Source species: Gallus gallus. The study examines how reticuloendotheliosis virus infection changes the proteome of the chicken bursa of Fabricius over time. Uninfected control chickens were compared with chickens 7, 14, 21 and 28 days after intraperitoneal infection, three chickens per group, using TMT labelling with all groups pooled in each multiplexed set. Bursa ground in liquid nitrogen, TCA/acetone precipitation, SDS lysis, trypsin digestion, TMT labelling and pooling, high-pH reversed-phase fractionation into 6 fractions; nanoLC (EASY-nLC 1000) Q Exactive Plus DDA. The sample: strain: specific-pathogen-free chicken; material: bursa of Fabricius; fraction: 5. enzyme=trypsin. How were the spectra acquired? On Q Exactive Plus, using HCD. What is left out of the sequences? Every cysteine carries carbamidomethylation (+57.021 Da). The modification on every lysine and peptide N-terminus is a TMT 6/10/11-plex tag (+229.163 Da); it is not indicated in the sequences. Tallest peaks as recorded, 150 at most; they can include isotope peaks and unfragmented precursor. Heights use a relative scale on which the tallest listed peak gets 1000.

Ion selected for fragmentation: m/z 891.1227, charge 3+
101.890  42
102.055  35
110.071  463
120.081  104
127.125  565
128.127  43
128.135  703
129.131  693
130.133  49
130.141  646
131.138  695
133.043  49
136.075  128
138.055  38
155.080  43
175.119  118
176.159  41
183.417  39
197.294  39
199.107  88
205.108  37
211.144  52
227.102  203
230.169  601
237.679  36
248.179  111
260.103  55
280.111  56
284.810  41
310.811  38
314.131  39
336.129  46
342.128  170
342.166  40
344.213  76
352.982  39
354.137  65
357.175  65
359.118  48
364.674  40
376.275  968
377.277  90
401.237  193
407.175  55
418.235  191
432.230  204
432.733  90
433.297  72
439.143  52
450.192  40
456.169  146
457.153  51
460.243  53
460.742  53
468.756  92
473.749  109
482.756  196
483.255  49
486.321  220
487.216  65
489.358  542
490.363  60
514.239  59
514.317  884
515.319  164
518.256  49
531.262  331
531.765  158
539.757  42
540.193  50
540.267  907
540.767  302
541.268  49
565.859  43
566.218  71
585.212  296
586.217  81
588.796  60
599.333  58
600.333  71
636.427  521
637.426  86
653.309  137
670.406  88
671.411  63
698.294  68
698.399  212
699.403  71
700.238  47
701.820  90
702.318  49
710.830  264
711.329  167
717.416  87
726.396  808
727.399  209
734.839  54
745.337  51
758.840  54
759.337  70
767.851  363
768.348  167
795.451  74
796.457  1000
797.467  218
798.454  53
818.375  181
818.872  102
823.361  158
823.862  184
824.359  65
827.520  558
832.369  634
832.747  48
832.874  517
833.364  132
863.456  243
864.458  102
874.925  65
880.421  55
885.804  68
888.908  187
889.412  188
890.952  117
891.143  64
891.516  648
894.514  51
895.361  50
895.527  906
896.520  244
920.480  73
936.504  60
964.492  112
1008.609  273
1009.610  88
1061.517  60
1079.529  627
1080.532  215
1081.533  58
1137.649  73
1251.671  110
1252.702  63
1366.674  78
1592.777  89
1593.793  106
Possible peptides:
- NGLPDHTDPEDNEIVCFLK - 0.99
Modifications: only the fixed ones | Theoretical neutral mass: 2670.3365 Da | Error: +3.7 ppm | Share of listed intensity explained: 79% | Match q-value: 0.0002 | Protein's organism: Gallus gallus | Order taken from the database: P4-D5
Identified fragments: immonium E 102.055 | immonium H 110.071 | immonium F 120.081 | reporter ion 127.125 | reporter ion 128.127 | reporter ion 128.135 | reporter ion 129.131 | reporter ion 130.133 | reporter ion 130.141 | reporter ion 131.138 | immonium C(cam) 133.043 | internal-PE-CO 199.107 | internal-LP 211.144 | internal-PE 227.102 | intact tag 230.169 | internal-TDP 314.131 | internal-DHT-H2O 336.129 | internal-DPE 342.128 | b1 344.213 | internal-DHT 354.137 | internal-NEI 357.175 | internal-EDN 359.118 | y1 376.275 | y1 isotope 377.277 | b2 401.237 | internal-VCF 407.175 | b6 2+ 432.230 | b6 2+ isotope 432.733 | internal-PEDN 456.169 | internal-DPED 457.153 | b7-H2O 2+ 473.749 | b7 2+ 482.756 | b7 2+ isotope 483.255 | a3 486.321 | y2 489.358 | y2 isotope 490.363 | b3 514.317 | b3 isotope 515.319 | b8-H2O 2+ 531.262 | b8-H2O 2+ isotope 531.765 | b8 2+ 540.267 | b8 2+ isotope 540.767 | b8 2+ 2nd isotope 541.268 | internal-PDHTD 566.218 | internal-PEDNE 585.212 | internal-PEDNE isotope 586.217 | b9 2+ 588.796 | y3 636.427 | y3 isotope 637.426 | b10 2+ 653.309 | internal-PEDNEI 698.294 | a5 698.399 | a5 isotope 699.403 | b11-H2O 2+ 701.820 | b11-H2O 2+ isotope 702.318 | b11 2+ 710.830 | b11 2+ isotope 711.329 | b5 726.396 | b5 isotope 727.399 | b12-H2O 2+ 758.840 | b12-NH3 2+ 759.337 | b12 2+ 767.851 | b12 2+ isotope 768.348 | y4 796.457 | y4 isotope 797.467 | b13-H2O 2+ 823.361 | b13-NH3 2+ 823.862 | b13-NH3 2+ isotope 824.359 | b13 2+ 832.369 | b13 2+ isotope 832.874 | b6 863.456 | b6 isotope 864.458 | b14 2+ 888.908 | b14 2+ isotope 889.412 | y5 895.527 | y6 1008.609 | y6 isotope 1009.610 | b8-H2O 1061.517 | b8 1079.529 | b8 isotope 1080.532 | b8 2nd isotope 1081.533 | y7 1137.649